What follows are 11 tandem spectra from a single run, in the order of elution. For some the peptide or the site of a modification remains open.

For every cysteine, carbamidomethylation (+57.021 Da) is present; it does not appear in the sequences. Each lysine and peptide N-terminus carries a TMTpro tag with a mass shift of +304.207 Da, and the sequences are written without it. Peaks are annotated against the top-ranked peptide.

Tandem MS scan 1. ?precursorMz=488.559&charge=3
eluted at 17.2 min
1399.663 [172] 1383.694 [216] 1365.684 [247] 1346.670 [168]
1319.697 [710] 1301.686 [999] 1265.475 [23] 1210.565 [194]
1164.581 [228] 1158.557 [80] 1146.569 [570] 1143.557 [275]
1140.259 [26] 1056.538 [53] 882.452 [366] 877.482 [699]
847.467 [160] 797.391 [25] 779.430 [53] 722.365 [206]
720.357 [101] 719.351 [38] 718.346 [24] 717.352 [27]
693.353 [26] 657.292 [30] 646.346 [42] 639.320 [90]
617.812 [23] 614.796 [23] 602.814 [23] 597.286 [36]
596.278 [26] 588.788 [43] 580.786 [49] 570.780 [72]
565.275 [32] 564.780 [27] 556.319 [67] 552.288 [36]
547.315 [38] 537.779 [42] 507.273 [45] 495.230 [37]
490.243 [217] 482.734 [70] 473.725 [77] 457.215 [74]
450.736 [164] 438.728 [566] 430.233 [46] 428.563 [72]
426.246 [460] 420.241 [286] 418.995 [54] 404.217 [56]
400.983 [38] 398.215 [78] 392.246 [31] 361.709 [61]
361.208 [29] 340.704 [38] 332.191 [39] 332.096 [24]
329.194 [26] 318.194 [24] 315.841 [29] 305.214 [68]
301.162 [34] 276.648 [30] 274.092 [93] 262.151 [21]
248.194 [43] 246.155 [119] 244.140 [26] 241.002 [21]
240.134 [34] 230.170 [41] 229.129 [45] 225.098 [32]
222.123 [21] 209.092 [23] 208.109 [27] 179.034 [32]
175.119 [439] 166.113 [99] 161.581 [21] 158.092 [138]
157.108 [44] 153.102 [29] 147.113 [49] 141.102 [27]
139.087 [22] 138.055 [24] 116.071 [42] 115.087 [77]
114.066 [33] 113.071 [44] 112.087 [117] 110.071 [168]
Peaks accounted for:
175.119	y1
246.155	y2
490.243	y4
420.241	b1
507.273	b2
332.191	b3++
404.217	b5++
157.108	y1-H2O
158.092	y1-NH3
229.129	y2-NH3
329.194	y3-CH4SO
426.246	y4-CH4SO
473.725	y9-H3PO4++
646.346	b3-NH3
438.728	b6-H3PO4++
392.246	a1
112.087	immonium R-NH3
305.214	whole tag
Call: DSRSGS[+79.9663]PM[+15.9949]AR [0.98]

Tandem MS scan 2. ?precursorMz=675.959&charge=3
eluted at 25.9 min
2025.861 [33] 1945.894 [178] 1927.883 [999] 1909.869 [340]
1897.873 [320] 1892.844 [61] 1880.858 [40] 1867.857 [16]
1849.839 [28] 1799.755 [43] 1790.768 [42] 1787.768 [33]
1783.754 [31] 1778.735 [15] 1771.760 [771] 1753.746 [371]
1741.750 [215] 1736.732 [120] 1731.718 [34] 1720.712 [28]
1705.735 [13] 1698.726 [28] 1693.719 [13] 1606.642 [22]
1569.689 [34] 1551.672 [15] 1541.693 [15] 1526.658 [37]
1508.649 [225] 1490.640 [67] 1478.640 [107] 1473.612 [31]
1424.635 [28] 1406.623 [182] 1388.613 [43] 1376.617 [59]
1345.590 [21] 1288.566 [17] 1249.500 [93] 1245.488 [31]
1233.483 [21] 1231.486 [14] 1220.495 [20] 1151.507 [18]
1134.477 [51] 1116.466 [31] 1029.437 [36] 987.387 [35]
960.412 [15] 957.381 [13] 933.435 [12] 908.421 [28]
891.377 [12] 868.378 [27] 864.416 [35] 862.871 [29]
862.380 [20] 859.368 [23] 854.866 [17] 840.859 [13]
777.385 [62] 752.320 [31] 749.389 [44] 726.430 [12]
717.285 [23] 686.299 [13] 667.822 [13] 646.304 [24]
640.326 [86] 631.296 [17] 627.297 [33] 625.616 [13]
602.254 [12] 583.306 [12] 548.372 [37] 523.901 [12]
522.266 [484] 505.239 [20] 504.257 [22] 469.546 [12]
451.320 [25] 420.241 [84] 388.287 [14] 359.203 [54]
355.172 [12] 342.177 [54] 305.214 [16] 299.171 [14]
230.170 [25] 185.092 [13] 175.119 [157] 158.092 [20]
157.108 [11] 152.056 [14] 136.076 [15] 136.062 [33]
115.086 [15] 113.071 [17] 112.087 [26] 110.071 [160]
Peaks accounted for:
175.119	y1
359.203	y3
522.266	y4
752.320	y6
908.421	y7
420.241	b1
583.306	b2
640.326	b3
777.385	b4
864.416	b5
157.108	y1-H2O
158.092	y1-NH3
342.177	y3-NH3
504.257	y4-H2O
505.239	y4-NH3
1151.507	y10-H3PO4
1288.566	y11-H3PO4
1345.590	y12-H3PO4
1508.649	y13-H3PO4
933.435	b6-H2O
646.304	b9-H3PO4++
1406.623	b10-H3PO4
1569.689	b11-H3PO4
749.389	a4
2025.861	prec
110.071	immonium H
112.087	immonium R-NH3
136.076	immonium Y
305.214	whole tag
Call: DYGHSSS[+79.9663]RDDYPSR [0.55]; DYGHSS[+79.9663]SRDDYPSR [0.40]

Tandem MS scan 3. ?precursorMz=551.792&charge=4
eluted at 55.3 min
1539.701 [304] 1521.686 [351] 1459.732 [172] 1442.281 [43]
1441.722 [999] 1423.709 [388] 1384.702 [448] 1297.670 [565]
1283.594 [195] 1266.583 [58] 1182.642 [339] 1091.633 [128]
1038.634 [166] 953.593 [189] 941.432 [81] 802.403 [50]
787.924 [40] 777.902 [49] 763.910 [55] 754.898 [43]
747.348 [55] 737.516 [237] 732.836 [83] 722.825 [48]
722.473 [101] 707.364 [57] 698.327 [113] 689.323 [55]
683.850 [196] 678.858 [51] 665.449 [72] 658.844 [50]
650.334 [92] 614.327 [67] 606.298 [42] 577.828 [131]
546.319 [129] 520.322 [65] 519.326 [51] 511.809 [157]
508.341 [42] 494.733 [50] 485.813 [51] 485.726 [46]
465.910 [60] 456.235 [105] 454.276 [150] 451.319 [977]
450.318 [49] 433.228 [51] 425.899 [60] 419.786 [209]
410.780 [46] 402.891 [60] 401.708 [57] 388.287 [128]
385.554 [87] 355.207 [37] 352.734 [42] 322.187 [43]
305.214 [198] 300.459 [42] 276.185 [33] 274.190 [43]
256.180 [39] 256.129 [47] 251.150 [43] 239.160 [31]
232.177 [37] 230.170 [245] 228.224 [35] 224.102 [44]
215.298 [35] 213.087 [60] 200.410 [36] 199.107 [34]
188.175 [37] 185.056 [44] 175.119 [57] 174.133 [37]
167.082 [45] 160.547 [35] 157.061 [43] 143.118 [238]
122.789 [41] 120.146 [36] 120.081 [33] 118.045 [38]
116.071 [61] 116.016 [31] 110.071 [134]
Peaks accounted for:
451.319	y1
665.449	y3
722.473	y4
737.516	b1
419.786	b2++
953.593	b3
698.327	b6++
1539.701	b8
352.734	y4-H2O++
410.780	b2-H2O++
511.809	b4-H3PO4++
1182.642	b5-H3PO4
1297.670	b6-H3PO4
689.323	b6-H2O++
1384.702	b7-H3PO4
732.836	b7-H2O++
1441.722	b8-H3PO4
1521.686	b8-H2O
777.902	b9-H3PO4++
305.214	whole tag
Call: KTDS[+79.9663]CDSGITK [0.98]

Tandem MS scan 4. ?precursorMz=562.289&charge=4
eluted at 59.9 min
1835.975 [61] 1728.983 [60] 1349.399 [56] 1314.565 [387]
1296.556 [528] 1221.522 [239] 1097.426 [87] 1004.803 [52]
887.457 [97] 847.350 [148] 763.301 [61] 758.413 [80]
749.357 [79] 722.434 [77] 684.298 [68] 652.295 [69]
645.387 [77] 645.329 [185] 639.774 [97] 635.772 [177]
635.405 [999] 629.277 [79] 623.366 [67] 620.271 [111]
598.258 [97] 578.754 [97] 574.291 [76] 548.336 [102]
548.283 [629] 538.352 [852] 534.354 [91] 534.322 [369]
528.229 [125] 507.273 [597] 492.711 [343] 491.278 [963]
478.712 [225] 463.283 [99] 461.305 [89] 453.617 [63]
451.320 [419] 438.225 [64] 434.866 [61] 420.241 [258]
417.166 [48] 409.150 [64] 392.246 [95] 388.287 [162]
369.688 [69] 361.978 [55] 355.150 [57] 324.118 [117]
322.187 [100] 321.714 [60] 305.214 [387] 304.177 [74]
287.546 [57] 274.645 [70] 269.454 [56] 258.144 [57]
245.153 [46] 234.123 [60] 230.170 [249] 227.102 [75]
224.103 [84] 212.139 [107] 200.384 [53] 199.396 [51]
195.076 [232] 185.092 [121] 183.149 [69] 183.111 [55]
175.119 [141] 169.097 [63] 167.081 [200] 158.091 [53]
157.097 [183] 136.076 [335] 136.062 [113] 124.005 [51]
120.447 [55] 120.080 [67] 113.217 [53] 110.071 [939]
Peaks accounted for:
451.320	y1
538.352	y2
635.405	y3
722.434	y4
392.246	b1
507.273	b2
847.350	b4
492.711	b5++
528.229	b6++
578.754	b7++
629.277	b8++
1314.565	b9
620.271	b8-H2O++
1296.556	b9-H2O
157.097	int SP-CO
167.081	int SP-H2O
185.092	int SP
110.071	immonium H
136.076	immonium Y
305.214	whole tag
Call: SDPY[+79.9663]HATTGPLSPSK [0.99]

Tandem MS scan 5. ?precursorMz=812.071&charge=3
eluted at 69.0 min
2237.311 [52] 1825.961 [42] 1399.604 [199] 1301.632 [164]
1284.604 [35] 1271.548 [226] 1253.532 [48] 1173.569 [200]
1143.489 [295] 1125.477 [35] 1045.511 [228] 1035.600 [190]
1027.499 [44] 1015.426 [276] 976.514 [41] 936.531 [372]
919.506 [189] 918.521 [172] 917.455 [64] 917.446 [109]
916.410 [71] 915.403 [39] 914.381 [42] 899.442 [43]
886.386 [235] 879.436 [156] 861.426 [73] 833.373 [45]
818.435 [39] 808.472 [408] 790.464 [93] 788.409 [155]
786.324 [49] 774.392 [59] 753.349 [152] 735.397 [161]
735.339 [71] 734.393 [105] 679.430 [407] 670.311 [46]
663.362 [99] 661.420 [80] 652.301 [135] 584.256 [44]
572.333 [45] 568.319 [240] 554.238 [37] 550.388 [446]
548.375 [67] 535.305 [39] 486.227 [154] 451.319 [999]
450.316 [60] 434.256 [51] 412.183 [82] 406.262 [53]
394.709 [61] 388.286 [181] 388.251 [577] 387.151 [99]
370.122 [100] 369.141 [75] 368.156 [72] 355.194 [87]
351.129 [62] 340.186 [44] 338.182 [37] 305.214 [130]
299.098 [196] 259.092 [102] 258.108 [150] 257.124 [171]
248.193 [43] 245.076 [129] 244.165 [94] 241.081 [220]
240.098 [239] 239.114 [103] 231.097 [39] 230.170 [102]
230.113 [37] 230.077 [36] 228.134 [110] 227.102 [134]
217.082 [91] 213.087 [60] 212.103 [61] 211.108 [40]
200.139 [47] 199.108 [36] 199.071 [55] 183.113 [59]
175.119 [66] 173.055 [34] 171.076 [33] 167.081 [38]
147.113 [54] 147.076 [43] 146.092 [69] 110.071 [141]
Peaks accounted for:
451.319	y1
550.388	y2
679.430	y3
808.472	y4
936.531	y5
1035.600	y6
486.227	b1
670.311	b3
886.386	b5
1015.426	b6
1143.489	b7
1271.548	b8
1399.604	b9
661.420	y3-H2O
790.464	y4-H2O
918.521	y5-H2O
919.506	y5-NH3
572.333	b3-H3PO4
652.301	b3-H2O
753.349	b4-H2O
788.409	b5-H3PO4
917.455	b6-H3PO4
1045.511	b7-H3PO4
1125.477	b7-H2O
1173.569	b8-H3PO4
1253.532	b8-H2O
1301.632	b9-H3PO4
199.071	int TD-H2O
200.139	int QV-CO
217.082	int TD
228.134	int QV
230.113	int EQ-CO
231.097	int EE-CO
240.098	int EQ-H2O
241.081	int EE-H2O
245.076	int DE
257.124	int QQ
258.108	int EQ
259.092	int EE
369.141	int QEE-H2O
387.151	int QEE
305.214	whole tag
Call: T[+79.9663]PSTDEQQQVQEEVK [0.99]

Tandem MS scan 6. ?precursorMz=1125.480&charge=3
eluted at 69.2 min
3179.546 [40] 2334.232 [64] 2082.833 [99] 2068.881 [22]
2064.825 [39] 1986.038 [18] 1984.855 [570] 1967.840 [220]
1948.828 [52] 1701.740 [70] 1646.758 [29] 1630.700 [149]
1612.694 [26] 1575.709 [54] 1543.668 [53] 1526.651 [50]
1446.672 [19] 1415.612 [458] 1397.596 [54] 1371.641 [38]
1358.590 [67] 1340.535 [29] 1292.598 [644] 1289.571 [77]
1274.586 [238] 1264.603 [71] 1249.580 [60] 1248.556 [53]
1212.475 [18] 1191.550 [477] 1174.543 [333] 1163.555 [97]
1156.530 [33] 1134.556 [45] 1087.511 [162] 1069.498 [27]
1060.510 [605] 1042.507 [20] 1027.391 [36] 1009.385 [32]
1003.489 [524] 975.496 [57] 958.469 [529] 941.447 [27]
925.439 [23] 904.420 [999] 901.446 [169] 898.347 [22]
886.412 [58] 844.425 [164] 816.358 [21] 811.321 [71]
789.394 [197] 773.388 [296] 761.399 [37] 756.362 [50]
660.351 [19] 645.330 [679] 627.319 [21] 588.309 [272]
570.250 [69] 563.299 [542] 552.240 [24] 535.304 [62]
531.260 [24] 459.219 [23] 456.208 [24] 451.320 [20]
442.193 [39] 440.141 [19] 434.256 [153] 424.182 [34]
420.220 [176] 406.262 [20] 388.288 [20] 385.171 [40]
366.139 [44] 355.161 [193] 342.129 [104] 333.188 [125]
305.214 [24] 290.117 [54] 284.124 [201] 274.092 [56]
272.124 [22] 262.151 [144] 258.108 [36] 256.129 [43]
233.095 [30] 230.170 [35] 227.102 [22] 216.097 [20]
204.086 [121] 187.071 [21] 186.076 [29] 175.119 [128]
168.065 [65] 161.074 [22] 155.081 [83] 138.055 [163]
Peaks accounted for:
175.119	y1
262.151	y2
333.188	y3
420.220	y4
588.309	y6
645.330	y7
773.388	y8
844.425	y9
901.446	y10
958.469	y11
1087.511	y12
1174.543	y13
1289.571	y14
2082.833	y22
434.256	b1
563.299	b2
660.351	b3
789.394	b4
904.420	b5
1003.489	b6
1060.510	b7
1191.550	b8
1292.598	b9
1446.672	b11
1575.709	b12
1646.758	b13
627.319	y7-H2O
756.362	y8-NH3
941.447	y11-NH3
1069.498	y12-H2O
1156.530	y13-H2O
1358.590	y15-H3PO4
1415.612	y16-H3PO4
1543.668	y17-H3PO4
1630.700	y18-H3PO4
1701.740	y19-H3PO4
1984.855	y22-H3PO4
2064.825	y22-H2O
886.412	b5-H2O
1042.507	b7-H2O
1274.586	b9-H2O
1371.641	b10-H2O
406.262	a1
535.304	a2
761.399	a4
975.496	a6
1163.555	a8
1264.603	a9
155.081	int PG
187.071	int GE
216.097	int SQ
227.102	int EP
233.095	int MT
256.129	int TPG
258.108	int GEA
272.124	int DVG
284.124	int PGE
290.117	int GMT
342.129	int PED
355.161	int PGEA
385.171	int TPGE
442.193	int PGEAS
570.250	int PGEASQ
305.214	whole tag
Call: EEPEDVGMTPGEASQGS[+79.9663]DSEGGAQGPASASR [0.99]

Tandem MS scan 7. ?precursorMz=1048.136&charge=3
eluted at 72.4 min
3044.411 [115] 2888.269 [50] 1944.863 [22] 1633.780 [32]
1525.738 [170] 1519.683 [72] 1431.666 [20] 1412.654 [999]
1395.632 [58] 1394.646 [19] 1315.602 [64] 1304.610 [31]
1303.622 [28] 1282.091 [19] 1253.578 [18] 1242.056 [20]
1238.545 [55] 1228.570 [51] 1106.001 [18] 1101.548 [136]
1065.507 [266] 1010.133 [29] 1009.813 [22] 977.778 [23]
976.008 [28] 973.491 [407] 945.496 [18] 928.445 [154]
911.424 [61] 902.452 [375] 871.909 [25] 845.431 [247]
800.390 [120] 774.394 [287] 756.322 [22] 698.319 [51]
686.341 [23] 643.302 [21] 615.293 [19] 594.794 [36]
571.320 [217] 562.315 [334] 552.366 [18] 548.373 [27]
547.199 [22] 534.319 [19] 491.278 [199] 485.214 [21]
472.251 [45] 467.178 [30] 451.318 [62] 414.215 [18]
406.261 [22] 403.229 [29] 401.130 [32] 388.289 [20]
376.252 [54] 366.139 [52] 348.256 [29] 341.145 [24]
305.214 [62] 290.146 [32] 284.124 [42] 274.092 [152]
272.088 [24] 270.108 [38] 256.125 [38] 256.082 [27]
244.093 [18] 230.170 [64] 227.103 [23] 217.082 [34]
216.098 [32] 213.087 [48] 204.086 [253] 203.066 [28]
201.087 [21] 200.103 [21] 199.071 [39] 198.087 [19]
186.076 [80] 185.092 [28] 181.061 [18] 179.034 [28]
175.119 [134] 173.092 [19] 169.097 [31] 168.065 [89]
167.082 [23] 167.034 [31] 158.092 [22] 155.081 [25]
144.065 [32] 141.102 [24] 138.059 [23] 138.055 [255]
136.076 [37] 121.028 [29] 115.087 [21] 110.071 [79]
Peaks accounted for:
175.119	y1
290.146	y2
403.229	y3
376.252	b1
491.278	b2
562.315	b3
774.394	b5
845.431	b6
902.452	b7
973.491	b8
1101.548	b9
1519.683	b13
158.092	y1-NH3
472.251	y4-H3PO4
571.320	y5-H3PO4
686.341	y6-H3PO4
800.390	y7-H3PO4
928.445	y8-H3PO4
1065.507	y9-H3PO4
1228.570	y10-H3PO4
1315.602	y11-H3PO4
1412.654	y12-H3PO4
1525.738	y13-H3PO4
1242.056	y23-H3PO4++
348.256	a1
534.319	a3
945.496	a8
141.102	int AP-CO
167.082	int PS-H2O
169.097	int AP
185.092	int PS
198.087	int QS-H2O
199.071	int SE-H2O
200.103	int AQ
203.066	int SD
213.087	int PD
216.098	int QS
217.082	int SE
244.093	int DAG
284.124	int DAP
341.145	int PDAG
485.214	int PSYH
110.071	immonium H
136.076	immonium Y
305.214	whole tag
Call: ADAPDAGAQSDSELPSYHQNDVS[+79.9663]LDR [0.99]

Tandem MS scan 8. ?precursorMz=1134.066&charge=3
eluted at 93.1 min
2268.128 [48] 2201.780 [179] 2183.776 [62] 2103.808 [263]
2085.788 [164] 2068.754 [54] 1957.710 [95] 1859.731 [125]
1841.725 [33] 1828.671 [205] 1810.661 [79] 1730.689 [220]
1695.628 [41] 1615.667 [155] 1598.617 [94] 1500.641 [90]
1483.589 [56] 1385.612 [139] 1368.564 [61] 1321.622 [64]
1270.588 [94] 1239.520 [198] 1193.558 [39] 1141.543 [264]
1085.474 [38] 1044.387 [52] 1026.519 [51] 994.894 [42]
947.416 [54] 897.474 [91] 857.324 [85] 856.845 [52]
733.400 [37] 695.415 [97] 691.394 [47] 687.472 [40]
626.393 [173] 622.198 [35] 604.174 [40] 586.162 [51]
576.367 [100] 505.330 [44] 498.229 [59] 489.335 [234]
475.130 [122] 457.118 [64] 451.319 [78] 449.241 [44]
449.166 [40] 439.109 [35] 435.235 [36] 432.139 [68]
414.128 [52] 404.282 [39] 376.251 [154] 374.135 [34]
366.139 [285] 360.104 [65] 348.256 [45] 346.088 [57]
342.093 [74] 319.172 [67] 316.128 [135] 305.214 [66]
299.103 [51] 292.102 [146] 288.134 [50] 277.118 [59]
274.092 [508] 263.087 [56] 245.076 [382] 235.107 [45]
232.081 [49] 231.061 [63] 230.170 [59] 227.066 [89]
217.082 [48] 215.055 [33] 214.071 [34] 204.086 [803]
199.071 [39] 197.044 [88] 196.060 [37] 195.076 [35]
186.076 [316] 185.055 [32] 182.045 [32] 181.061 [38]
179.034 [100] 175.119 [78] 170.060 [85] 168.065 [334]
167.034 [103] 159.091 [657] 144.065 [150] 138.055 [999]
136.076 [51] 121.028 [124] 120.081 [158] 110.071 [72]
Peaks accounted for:
263.087	y2
449.166	y3
376.251	b1
489.335	b2
626.393	b3
498.229	b6++
1239.520	b8
1368.564	b9
1483.589	b10
1598.617	b11
857.324	b12++
1828.671	b13
1957.710	b14
2201.780	b16
245.076	y2-H2O
695.415	b4-H3PO4
897.474	b6-H3PO4
449.241	b6-H3PO4++
1026.519	b7-H3PO4
1141.543	b8-H3PO4
1270.588	b9-H3PO4
1385.612	b10-H3PO4
1500.641	b11-H3PO4
1615.667	b12-H3PO4
1695.628	b12-H2O
1730.689	b13-H3PO4
1810.661	b13-H2O
1859.731	b14-H3PO4
2068.754	b15-H2O
994.894	b15-H3PO4++
2103.808	b16-H3PO4
2183.776	b16-H2O
348.256	a1
231.061	int DD
277.118	int FE
288.134	int EW-CO
316.128	int EW
342.093	int DED-H2O
346.088	int DDD
360.104	int DED
475.130	int DEDD
110.071	immonium H
120.081	immonium F
159.091	immonium W
305.214	whole tag
Call: AIHS[+79.9663]SDEDEDDDDEEDFEDDDEWED [0.70]; AIHSS[+79.9663]DEDEDDDDEEDFEDDDEWED [0.25]

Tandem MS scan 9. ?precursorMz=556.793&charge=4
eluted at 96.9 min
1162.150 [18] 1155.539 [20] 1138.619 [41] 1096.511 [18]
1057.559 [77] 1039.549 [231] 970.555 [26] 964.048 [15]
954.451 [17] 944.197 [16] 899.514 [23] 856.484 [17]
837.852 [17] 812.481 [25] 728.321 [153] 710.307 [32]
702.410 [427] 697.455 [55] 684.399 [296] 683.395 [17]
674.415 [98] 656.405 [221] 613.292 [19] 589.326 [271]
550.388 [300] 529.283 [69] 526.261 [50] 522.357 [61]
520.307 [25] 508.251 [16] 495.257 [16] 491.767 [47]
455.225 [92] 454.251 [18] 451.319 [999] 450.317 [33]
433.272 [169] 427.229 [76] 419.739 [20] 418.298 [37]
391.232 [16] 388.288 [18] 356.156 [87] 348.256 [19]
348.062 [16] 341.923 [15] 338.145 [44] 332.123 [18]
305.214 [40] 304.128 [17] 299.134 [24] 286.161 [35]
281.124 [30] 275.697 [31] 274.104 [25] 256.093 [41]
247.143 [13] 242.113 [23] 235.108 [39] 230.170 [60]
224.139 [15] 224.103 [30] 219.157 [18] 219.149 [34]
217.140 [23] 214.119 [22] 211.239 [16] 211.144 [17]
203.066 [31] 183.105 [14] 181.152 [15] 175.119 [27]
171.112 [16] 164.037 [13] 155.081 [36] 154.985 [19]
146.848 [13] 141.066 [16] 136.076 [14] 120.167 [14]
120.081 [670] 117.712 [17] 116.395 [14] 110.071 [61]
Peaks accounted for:
451.319	y1
550.388	y2
275.697	y2++
697.455	y3
812.481	y4
899.514	y5
970.555	y6
433.272	b1
520.307	b2
954.451	b6
1155.539	b9
589.326	b3-H3PO4
702.410	b4-H3PO4
856.484	b6-H3PO4
1057.559	b9-H3PO4
155.081	int PG
171.112	int VA
203.066	int SD
211.144	int LP
214.119	int GGV
219.149	int FV-CO
224.103	int PGS-H2O
242.113	int PGS
247.143	int FV
256.093	int ASD-H2O
274.104	int ASD
299.134	int PGSG
356.156	int PGSGG
455.225	int PGSGGV
120.081	immonium F
305.214	whole tag
Call: QSS[+79.9663]LPGSGGVASDFVK [0.95]

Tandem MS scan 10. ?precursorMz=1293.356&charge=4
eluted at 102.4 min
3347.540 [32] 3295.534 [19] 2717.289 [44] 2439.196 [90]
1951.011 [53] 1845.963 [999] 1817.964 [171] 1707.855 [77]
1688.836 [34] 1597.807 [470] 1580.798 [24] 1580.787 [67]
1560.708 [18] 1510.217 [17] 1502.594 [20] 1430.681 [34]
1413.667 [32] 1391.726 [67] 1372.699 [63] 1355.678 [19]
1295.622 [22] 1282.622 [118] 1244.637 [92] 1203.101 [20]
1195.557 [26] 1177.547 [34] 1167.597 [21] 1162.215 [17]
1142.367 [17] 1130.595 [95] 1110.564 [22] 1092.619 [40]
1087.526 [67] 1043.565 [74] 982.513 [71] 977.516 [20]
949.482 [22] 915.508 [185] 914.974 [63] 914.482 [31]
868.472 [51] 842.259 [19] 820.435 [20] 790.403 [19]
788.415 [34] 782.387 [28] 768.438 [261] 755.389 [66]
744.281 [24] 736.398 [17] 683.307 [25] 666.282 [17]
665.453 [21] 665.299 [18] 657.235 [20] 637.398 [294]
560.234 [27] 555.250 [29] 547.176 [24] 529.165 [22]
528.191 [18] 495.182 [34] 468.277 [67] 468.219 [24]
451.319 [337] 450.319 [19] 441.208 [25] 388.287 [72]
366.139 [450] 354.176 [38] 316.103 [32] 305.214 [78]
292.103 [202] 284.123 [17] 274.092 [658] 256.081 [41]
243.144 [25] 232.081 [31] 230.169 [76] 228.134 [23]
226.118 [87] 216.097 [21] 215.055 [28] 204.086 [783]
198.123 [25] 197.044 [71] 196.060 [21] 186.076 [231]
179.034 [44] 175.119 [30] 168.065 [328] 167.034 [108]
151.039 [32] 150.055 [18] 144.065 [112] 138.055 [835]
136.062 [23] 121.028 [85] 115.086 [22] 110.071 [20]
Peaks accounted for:
451.319	y1
637.398	y2
768.438	y3
915.508	y4
1043.565	y5
1130.595	y6
1244.637	y7
1372.699	y8
1597.807	y10
468.277	b1
755.389	b4
868.472	b5
982.513	b6
1110.564	b7
1167.597	b8
1282.622	b9
1413.667	b10
1845.963	b11
1203.101	b16++
1355.678	y8-NH3
1580.787	y10-NH3
790.403	y10-H2O++
1707.855	y11-H2O
914.482	b11-H2O++
914.974	b11-NH3++
3347.540	b25-H3PO4
1817.964	a11
354.176	int QPQ
468.219	int PQQN
555.250	int PQQNS
560.234	int PPSYD
683.307	int PQQNSQ
736.398	int GDMK
305.214	whole tag
Call: YGTELNQGDMKPPSYDS[+79.9663]DEGNETEVQPQQNSQFMWK [0.55]; YGTELNQGDMKPPSYDSDEGNET[+79.9663]EVQPQQNSQFMWK [0.35]; YGTELNQGDMKPPS[+79.9663]YDSDEGNETEVQPQQNSQFMWK [0.10]

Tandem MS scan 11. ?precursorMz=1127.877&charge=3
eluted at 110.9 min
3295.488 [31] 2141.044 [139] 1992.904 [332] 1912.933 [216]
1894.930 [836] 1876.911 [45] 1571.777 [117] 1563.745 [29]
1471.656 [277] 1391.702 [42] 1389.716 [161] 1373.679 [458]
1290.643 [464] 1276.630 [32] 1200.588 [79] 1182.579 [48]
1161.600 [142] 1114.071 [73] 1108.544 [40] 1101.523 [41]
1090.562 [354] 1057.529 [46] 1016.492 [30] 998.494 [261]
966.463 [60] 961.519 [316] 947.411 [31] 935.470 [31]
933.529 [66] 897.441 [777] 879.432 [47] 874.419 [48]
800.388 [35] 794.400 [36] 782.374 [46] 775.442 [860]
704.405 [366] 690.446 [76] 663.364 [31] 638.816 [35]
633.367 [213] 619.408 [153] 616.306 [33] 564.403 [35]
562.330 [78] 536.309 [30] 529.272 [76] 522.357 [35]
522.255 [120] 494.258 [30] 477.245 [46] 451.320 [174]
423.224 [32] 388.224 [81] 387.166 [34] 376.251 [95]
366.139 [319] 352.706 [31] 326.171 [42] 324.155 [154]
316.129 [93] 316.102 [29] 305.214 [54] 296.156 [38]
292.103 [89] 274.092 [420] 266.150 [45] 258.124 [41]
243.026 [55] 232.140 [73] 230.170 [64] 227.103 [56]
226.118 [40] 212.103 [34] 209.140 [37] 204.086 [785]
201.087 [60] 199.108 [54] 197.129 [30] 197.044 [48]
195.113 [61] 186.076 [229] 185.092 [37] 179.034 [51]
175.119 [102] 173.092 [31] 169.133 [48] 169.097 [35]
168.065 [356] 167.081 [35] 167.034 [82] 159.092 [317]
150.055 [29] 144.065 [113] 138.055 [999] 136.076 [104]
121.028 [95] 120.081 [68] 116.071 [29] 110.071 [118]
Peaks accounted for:
175.119	y1
232.140	y2
529.272	y5
616.306	y6
800.388	y8
897.441	y9
1471.656	y15
1992.904	y20
376.251	b1
562.330	b2
633.367	b3
704.405	b4
775.442	b5
961.519	b6
1090.562	b7
1161.600	b8
1290.643	b9
1389.716	b10
782.374	y8-H2O
879.432	y9-H2O
966.463	y10-H3PO4
1108.544	y12-H3PO4
1276.630	y14-H3PO4
638.816	y14-H3PO4++
1373.679	y15-H3PO4
1571.777	y17-H3PO4
1894.930	y20-H3PO4
933.529	a6
167.081	int PS-H2O
169.097	int PA
169.133	int VP-CO
173.092	int EA-CO
185.092	int PS
195.113	int PP
197.129	int VP
199.108	int PT
201.087	int EA
227.103	int PE
258.124	int WA
266.150	int PPA
316.129	int WE
324.155	int PPE
326.171	int EVP
387.166	int AWE
423.224	int EVPP
522.255	int PPEPT
159.092	immonium W
305.214	whole tag
Call: AWAAAWEAEVPPEPTPPAAAS[+79.9663]PPSSPAEGR [0.99]

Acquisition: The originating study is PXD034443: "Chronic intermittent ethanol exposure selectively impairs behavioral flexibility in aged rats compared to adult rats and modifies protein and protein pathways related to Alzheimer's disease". Sample species: Rattus norvegicus. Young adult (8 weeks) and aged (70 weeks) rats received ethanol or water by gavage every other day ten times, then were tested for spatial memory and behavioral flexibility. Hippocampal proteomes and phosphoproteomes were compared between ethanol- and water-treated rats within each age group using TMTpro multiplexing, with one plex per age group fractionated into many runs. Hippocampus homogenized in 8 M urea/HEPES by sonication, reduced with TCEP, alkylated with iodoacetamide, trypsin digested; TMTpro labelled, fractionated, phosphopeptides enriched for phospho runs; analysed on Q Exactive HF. Sample conditions: material: hippocampus; time: young adult (8 weeks old at start); extract: phosphopeptide enrichment; tmt mix: ethanol gavage and water gavage rats; fraction: 3. Proteolysis was carried out with trypsin. Tandem mass spectra were obtained on Q Exactive HF.